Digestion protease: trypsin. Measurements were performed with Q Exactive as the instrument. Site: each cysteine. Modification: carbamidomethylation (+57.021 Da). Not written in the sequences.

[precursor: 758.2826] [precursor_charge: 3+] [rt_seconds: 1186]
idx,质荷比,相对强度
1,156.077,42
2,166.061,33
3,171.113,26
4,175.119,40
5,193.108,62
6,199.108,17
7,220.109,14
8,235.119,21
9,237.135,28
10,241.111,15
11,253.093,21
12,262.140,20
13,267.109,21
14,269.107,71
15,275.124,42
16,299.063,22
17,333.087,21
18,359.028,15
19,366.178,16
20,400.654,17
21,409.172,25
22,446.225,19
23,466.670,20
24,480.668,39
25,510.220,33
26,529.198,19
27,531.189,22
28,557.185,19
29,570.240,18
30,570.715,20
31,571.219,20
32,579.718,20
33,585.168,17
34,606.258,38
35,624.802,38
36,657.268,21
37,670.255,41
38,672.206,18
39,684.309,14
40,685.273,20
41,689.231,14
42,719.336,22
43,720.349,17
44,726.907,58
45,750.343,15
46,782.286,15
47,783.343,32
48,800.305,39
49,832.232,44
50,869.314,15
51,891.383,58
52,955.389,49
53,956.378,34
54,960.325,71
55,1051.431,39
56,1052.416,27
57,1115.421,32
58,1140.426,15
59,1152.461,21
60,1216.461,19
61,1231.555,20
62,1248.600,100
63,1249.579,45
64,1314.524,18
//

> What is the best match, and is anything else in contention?
KSCGHDDCPTCGDICTM[+15.9949]DK [confident]

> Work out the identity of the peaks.
y2 (262.140), y3 (409.172), y4 (510.220), y5 (670.255), y6 (783.343), y8 (955.389), y9 (1115.421), y10 (1216.461), y11++ (657.268), b5 (570.240), b6 (685.273), b7 (800.305), b7++ (400.654), b8 (960.325), b8++ (480.668), b9++ (529.198), b10++ (579.718), y4-CH4SO (446.225), y5-CH4SO (606.258), y6-CH4SO (719.336), y8-CH4SO (891.383), y10-CH4SO (1152.461), b2-NH3 (199.108), b7-H2O (782.286), b10-H2O (1140.426), b10-H2O++ (570.715), internal-CGD (333.087), internal-PTCGD (531.189), b10-H2O++ iso1 (571.219)

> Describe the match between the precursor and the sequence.
The theoretical value, m/z 758.2847, yields a relative error of -2.8 ppm.

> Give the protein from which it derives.
Uncharacterized protein (M513_10152, A0A085LVK4), residues 290 to 308 (not unique: other genes encoding it, 1).

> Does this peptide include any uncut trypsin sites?
1, C-terminal to K1.

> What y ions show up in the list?
y2, y3, y4, y5, y6, y8, y9, y10 and y11.